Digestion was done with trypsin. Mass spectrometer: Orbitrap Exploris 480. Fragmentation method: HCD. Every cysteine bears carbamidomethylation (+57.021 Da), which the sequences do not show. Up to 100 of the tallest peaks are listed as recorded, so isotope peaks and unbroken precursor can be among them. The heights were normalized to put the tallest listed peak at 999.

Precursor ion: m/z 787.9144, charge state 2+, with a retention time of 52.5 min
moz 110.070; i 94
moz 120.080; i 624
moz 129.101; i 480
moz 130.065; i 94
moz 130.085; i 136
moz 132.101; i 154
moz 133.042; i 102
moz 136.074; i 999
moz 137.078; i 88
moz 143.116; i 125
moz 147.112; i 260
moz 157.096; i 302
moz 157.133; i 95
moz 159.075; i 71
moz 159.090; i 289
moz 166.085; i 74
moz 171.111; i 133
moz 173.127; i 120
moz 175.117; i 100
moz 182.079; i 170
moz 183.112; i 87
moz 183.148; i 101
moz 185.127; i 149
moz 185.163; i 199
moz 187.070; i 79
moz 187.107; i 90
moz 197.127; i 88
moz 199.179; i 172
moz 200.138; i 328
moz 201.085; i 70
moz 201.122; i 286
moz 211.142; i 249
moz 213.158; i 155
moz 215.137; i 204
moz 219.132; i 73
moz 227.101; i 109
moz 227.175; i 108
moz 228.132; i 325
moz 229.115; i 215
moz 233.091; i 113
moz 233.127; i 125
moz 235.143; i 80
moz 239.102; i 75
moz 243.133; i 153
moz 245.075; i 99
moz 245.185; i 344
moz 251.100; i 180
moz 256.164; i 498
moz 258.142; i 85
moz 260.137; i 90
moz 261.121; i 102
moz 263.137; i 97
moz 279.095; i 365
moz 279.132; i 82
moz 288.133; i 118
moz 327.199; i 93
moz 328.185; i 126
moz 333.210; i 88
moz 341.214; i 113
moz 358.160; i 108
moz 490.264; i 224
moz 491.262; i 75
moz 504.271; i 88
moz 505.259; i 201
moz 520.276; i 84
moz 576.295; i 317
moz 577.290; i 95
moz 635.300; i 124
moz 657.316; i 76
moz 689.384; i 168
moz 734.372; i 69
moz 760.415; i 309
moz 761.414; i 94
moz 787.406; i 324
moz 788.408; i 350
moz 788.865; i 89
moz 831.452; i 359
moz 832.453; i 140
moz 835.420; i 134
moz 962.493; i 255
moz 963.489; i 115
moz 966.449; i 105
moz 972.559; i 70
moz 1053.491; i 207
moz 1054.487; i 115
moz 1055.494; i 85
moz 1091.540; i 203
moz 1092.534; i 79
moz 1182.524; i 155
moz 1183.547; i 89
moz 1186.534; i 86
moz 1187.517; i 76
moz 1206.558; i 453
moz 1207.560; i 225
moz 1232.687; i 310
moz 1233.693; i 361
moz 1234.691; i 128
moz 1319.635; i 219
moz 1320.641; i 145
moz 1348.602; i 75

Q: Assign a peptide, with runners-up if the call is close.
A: GVVLDEMAAIAGDSVK, probability 0.90

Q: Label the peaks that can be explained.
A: 129.101 (a2+); 130.085 (y1-NH3+); 147.112 (y1+); 157.096 (b2+); 256.164 (b3+); 327.199 (internal AAIA); 328.185 (internal VLD); 333.210 (y3+); 358.160 (internal LDE); 505.259 (y5+); 576.295 (y6+); 689.384 (y7+); 760.415 (y8+); 761.414 (y8+ M+1); 831.452 (y9+); 832.453 (y9+ M+1); 962.493 (y10+); 963.489 (y10+ M+1); 1091.540 (y11+); 1092.534 (y11+ M+1); 1206.558 (y12+); 1207.560 (y12+ M+1); 1319.635 (y13+); 1320.641 (y13+ M+1)

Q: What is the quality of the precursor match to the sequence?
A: The calculated m/z is 787.9084, so the error is +7.7 ppm.

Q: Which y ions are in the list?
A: y1, y3, y5, y6, y7, y8, y9, y10, y11, y12 and y13.

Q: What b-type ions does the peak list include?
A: b2 and b3.